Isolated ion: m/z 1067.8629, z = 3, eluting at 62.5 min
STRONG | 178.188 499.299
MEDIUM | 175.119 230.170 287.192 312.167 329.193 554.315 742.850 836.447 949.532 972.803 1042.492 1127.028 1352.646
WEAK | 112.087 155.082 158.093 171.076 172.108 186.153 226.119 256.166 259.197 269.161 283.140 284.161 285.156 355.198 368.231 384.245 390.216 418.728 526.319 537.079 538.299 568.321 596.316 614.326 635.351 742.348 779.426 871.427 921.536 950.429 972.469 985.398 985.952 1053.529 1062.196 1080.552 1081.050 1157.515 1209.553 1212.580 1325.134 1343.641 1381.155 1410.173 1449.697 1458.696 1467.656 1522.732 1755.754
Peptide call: (tmt)-GPP(ox)GPQGLP(ox)GLAGTAGEP(ox)GRDGNP(ox)GSDGLPGR (possible, 40%)
Observed mass: 3200.567 Da
Peaks accounted for: 112.087: Imm-R-NH3, 155.082: internal-GP, 158.093: y1-NH3, 171.076: internal-P(ox)G, 175.119: y1, 226.119: internal-PQ, 230.170: whole tag, 259.197: a1, 283.140: internal-GPQ, 284.161: internal-GLP(ox), 287.192: b1, 312.167: y3-NH3, 329.193: y3, 355.198: internal-P(ox)GLA, 384.245: b2, 499.299: y5, 526.319: a4, 554.315: b4, 596.316: y6-H2O, 614.326: y6, 742.348: y15++, 742.850: y15++ M+1, 779.426: b6, 836.447: b7, 871.427: y9, 921.536: a8, 949.532: b8, 972.469: y31+++, 972.803: y31+++ M+1, 1042.492: y11, 1062.196: precursor-NH3+++, 1080.552: b21++, 1081.050: b21++ M+1, 1127.028: y24++, 1157.515: y12, 1343.641: b27-NH3++, 1449.697: y31-NH3++

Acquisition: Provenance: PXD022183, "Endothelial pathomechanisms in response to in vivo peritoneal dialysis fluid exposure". Derived from Homo sapiens. Digestion protease: trypsin. Setup: Q Exactive, HCD.